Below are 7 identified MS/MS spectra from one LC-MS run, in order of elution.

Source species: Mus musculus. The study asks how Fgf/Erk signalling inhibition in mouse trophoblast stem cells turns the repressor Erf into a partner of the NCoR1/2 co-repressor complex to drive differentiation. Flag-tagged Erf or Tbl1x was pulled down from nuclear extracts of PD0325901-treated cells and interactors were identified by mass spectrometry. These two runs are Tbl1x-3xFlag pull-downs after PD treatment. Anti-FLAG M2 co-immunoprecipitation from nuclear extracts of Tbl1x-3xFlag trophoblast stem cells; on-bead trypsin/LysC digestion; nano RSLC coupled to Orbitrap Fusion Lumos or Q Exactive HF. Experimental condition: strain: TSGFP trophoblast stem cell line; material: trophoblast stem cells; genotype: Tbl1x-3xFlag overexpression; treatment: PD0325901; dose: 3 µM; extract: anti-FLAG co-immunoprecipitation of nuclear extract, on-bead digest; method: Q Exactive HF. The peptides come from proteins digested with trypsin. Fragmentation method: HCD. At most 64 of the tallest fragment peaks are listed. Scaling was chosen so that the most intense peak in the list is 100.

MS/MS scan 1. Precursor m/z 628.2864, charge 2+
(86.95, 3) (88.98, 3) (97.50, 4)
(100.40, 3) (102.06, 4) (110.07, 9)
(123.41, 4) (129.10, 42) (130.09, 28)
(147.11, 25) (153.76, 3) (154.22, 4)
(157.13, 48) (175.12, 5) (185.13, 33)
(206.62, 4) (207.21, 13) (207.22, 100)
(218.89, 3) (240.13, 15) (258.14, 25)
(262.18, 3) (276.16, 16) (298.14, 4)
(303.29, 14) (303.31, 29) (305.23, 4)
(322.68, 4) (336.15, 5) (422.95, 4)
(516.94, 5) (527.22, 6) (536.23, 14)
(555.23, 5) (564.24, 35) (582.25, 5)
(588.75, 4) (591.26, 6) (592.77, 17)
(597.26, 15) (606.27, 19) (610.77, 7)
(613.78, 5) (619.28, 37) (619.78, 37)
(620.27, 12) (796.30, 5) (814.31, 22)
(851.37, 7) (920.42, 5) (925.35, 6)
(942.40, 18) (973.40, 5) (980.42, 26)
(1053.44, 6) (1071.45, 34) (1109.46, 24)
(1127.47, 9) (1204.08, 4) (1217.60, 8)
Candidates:
1. ALEKEEEEEK + a sodium ion in place of a proton (+21.982 Da) (site open): 90%
Measured neutral mass: 1254.558 Da
Annotated peaks: 102.06 immonium E | 129.10 y(1)-H2O | 130.09 y(1)-NH3 | 147.11 y(1) | 157.13 a(2) | 185.13 b(2) | 258.14 y(2)-H2O | 276.16 y(2) | 527.22 y(8)-H2O++ | 536.23 y(8)++ | 555.23 b(9)++ | 592.77 y(9)++ | 619.28 parent-H2O++ | 619.78 parent-NH3++ | 796.30 y(6)-H2O | 814.31 y(6) | 851.37 b(7) | 942.40 y(7) | 980.42 b(8) | 1053.44 y(8)-H2O | 1071.45 y(8) | 1109.46 b(9)

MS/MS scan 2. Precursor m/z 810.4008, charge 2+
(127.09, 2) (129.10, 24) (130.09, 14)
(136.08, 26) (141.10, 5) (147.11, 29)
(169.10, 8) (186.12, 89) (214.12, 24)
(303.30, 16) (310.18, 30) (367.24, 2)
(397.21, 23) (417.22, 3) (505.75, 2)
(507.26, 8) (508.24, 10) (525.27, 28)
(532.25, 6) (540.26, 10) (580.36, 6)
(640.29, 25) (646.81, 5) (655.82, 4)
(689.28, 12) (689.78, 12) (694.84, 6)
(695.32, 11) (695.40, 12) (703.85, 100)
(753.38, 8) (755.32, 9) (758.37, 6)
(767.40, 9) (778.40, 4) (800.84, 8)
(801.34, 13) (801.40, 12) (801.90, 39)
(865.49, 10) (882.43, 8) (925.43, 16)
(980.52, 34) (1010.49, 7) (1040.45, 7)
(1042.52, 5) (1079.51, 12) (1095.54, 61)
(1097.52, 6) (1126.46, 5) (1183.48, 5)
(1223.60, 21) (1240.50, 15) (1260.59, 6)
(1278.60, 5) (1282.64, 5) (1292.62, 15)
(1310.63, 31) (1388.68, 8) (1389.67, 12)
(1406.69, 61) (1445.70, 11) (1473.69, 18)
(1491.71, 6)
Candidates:
1. NVPLRDGIDDQSYK: 99%
Matched intensity: 75%; Measured neutral mass: 1618.787 Da; Residues the ladder does not order: P3-R5, G7-I8
Annotated peaks: 129.10 y(1)-H2O | 130.09 y(1)-NH3 | 136.08 immonium Y | 147.11 y(1) | 186.12 a(2) | 214.12 b(2) | 310.18 y(2) | 367.24 internal PLR | 397.21 y(3) | 507.26 y(4)-H2O | 508.24 y(4)-NH3 | 525.27 y(4) | 580.36 b(5) | 640.29 y(5) | 646.81 b(12)-H2O++ | 655.82 b(12)++ | 694.84 y(12)-H2O++ | 703.85 y(12)++ | 753.38 y(13)++ | 755.32 y(6) | 801.40 parent-H2O++ | 865.49 b(8) | 925.43 y(8) | 980.52 b(9) | 1040.45 y(9) | 1095.54 b(10) | 1223.60 b(11) | 1282.64 a(12) | 1292.62 b(12)-H2O | 1310.63 b(12) | 1388.68 y(12)-H2O | 1389.67 y(12)-NH3 | 1406.69 y(12) | 1445.70 a(13) | 1473.69 b(13)

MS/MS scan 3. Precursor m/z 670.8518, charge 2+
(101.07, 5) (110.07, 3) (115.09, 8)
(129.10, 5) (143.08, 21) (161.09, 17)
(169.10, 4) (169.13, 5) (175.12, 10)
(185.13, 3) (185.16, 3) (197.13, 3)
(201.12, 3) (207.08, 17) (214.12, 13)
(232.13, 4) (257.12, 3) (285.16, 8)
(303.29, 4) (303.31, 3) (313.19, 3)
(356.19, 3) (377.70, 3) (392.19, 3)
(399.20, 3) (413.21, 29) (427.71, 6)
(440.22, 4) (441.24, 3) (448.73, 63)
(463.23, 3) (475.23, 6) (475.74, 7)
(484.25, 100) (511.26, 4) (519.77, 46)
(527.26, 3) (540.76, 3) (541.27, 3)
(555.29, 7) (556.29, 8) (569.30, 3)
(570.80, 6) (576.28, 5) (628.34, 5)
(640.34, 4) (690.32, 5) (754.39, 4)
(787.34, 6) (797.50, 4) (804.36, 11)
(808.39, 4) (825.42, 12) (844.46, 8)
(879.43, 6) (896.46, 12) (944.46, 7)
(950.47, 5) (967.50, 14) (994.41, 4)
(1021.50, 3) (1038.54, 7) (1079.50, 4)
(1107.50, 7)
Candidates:
1. LAQQQANAAAAAAAA: 99%
Matched intensity: 25%; Measured neutral mass: 1339.689 Da; Residues the ladder does not order: L1-A2
Annotated peaks: 101.07 immonium Q | 143.08 y(2)-H2O | 161.09 y(2) | 185.13 b(2) | 214.12 y(3)-H2O | 232.13 y(3) | 285.16 y(4)-H2O | 313.19 b(3) | 441.24 b(4) | 569.30 b(5) | 640.34 b(6) | 754.39 b(7) | 808.39 b(8)-NH3 | 825.42 b(8) | 879.43 b(9)-NH3 | 896.46 b(9) | 950.47 b(10)-NH3 | 967.50 b(10) | 1021.50 b(11)-NH3 | 1038.54 b(11)

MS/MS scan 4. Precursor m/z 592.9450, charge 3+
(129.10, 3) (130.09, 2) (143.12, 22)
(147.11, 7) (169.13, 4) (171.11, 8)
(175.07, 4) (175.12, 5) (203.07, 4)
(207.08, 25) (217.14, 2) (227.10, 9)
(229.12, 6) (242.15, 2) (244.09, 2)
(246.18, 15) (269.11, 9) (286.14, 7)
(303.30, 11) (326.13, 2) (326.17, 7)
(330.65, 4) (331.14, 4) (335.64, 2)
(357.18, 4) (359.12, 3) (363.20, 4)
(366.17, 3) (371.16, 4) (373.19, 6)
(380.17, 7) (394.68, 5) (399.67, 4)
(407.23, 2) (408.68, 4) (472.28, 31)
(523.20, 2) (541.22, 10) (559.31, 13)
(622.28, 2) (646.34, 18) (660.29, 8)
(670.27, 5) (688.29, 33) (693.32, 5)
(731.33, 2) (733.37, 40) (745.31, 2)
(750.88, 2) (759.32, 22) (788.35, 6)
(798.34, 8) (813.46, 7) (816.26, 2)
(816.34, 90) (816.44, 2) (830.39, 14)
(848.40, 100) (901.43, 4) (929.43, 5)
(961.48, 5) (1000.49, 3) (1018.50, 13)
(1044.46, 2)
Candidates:
1. MHGGTGFAGIDSSSPEVK: 99%
Matched intensity: 85%; Measured neutral mass: 1775.813 Da; Residues the ladder does not order: M1-H2, G4-G6, P15-E16
Annotated peaks: 129.10 y(1)-H2O | 130.09 y(1)-NH3 | 143.12 internal GI-CO | 147.11 y(1) | 171.11 internal GI | 175.07 internal SS | 203.07 internal DS | 227.10 internal PE | 229.12 internal ID | 242.15 internal AGI | 246.18 y(2) | 269.11 b(2) | 286.14 internal GID | 326.13 b(3) | 326.17 internal PEV | 335.64 b(7)-H2O++ | 357.18 internal AGID | 371.16 b(8)-H2O++ | 380.17 b(8)++ | 399.67 b(9)-H2O++ | 408.68 b(9)++ | 472.28 y(4) | 523.20 b(6)-H2O | 541.22 b(6) | 559.31 y(5) | 646.34 y(6) | 660.29 a(7) | 670.27 b(7)-H2O | 688.29 b(7) | 731.33 a(8) | 733.37 y(7) | 759.32 b(8) | 788.35 a(9) | 798.34 b(9)-H2O | 816.34 b(9) | 830.39 y(8)-H2O | 848.40 y(8) | 901.43 a(10) | 929.43 b(10) | 961.48 y(9) | 1000.49 y(10)-H2O | 1018.50 y(10) | 1044.46 b(11)

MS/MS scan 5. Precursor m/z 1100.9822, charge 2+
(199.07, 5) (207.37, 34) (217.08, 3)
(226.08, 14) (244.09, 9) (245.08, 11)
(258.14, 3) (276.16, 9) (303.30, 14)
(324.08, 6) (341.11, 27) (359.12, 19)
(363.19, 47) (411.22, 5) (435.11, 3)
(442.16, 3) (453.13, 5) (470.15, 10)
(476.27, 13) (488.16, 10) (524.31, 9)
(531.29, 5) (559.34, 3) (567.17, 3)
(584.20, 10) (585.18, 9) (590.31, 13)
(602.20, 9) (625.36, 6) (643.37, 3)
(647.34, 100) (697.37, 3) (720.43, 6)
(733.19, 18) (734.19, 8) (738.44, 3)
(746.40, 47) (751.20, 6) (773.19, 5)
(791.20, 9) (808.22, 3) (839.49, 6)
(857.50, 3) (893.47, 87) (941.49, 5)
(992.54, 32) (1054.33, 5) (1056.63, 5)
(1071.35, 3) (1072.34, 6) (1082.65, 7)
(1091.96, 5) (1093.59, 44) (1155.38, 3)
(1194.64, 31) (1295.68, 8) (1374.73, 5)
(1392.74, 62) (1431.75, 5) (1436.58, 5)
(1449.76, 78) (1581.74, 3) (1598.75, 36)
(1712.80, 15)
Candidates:
1. ENDENC[Methylthio]GPTTTVFVGNISEK with an M+1 precursor: 99%
Matched intensity: 82%; Measured neutral mass: 2199.950 Da (M+1 peak); Residues the ladder does not order: E1-N2, E19-K20
Annotated peaks: 199.07 internal SE-H2O | 217.08 internal SE | 226.08 b(2)-H2O | 244.09 b(2) | 245.08 internal DE | 258.14 y(2)-H2O | 276.16 y(2) | 341.11 b(3)-H2O | 359.12 b(3) | 363.19 y(3) | 470.15 b(4)-H2O | 476.27 y(4) | 488.16 b(4) | 584.20 b(5)-H2O | 585.18 b(5)-NH3 | 590.31 y(5) | 602.20 b(5) | 647.34 y(6) | 733.19 b(6)-H2O | 746.40 y(7) | 751.20 b(6) | 791.20 b(7)-NH3 | 808.22 b(7) | 893.47 y(8) | 992.54 y(9) | 1091.96 parent-NH3++ | 1093.59 y(10) | 1194.64 y(11) | 1295.68 y(12) | 1374.73 y(13)-H2O | 1392.74 y(13) | 1431.75 y(14)-H2O | 1449.76 y(14) | 1598.75 y(15) | 1712.80 y(16)

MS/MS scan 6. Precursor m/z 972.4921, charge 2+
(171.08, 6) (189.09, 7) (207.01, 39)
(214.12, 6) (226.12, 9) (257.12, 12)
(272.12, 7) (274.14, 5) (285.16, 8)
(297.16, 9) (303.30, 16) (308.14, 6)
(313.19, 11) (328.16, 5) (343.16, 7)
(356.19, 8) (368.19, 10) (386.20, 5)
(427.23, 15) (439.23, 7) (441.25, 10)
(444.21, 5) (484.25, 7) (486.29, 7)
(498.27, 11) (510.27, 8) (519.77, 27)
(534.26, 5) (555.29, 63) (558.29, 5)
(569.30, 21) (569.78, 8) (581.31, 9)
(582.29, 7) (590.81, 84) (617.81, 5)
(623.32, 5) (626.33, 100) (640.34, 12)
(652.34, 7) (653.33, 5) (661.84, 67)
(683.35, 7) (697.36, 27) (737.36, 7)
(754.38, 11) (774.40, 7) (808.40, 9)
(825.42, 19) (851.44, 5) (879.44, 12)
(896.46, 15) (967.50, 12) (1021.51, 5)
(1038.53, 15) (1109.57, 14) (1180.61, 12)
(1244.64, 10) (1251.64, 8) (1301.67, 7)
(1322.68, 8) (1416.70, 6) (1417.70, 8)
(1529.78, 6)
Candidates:
1. LAQQQANAAAAAAAAAATATST: 99%
Matched intensity: 28%; Measured neutral mass: 1942.970 Da; Residues the ladder does not order: L1-Q3, A16-A19, T20-T22
Annotated peaks: 189.09 y(2)-H2O | 214.12 internal AAA | 257.12 internal ANA | 274.14 internal TAT | 285.16 internal AAAA | 308.14 y(3) | 313.19 b(3) | 328.16 internal AQQ | 441.25 b(4) | 569.30 b(5) | 640.34 b(6) | 737.36 b(7)-NH3 | 754.38 b(7) | 808.40 b(8)-NH3 | 825.42 b(8) | 879.44 b(9)-NH3 | 896.46 b(9) | 967.50 b(10) | 1021.51 b(11)-NH3 | 1038.53 b(11) | 1109.57 b(12) | 1180.61 b(13) | 1251.64 b(14) | 1322.68 b(15)

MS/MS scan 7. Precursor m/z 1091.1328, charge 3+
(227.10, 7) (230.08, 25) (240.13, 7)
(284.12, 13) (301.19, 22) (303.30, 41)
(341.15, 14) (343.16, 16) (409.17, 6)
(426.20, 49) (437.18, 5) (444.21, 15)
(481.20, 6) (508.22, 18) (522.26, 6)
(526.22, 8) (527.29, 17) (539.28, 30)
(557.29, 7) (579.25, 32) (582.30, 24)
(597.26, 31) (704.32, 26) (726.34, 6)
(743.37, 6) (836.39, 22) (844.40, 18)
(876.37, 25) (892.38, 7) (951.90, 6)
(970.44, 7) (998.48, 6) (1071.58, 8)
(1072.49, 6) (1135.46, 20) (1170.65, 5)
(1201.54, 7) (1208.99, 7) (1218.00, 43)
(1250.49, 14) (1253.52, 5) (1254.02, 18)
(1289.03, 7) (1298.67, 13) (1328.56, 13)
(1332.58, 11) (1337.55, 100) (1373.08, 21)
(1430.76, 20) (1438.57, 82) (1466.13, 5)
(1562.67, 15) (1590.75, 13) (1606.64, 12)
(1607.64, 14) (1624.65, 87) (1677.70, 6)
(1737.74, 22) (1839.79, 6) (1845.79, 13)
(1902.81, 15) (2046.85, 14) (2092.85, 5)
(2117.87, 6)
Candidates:
1. GGPEGGAAPAAPC[Methylthio]AAGSGPADTEMEEVFDHGSPGK with an M+1 precursor: 99%
Matched intensity: 47%; Measured neutral mass: 3270.377 Da (M+1 peak); Residues the ladder does not order: G1-E4, G5-A7, P12-A15, G16-S17, P19-A20, T22-E23, E26-V27, F28-D29, H30-S32, P33-K35
Annotated peaks: 227.10 internal PE | 240.13 internal AAP | 284.12 internal GPE | 301.19 y(3) | 341.15 b(4) | 437.18 b(6)-H2O | 508.22 b(7)-H2O | 526.22 b(7) | 579.25 b(8)-H2O | 582.30 y(6) | 597.26 b(8) | 836.39 b(11) | 844.40 y(8) | 951.90 y(18)++ | 1072.49 y(10) | 1135.46 b(14)-H2O | 1201.54 y(11) | 1208.99 y(24)-H2O++ | 1218.00 y(24)++ | 1253.52 y(25)++ | 1254.02 y(25)++ iso1 | 1289.03 y(26)++ | 1328.56 y(27)-H2O++ | 1332.58 y(12) | 1337.55 y(27)++ | 1373.08 y(28)++ | 1562.67 y(14) | 1677.70 y(15) | 1845.79 y(17) | 1902.81 y(18) | 2046.85 y(20)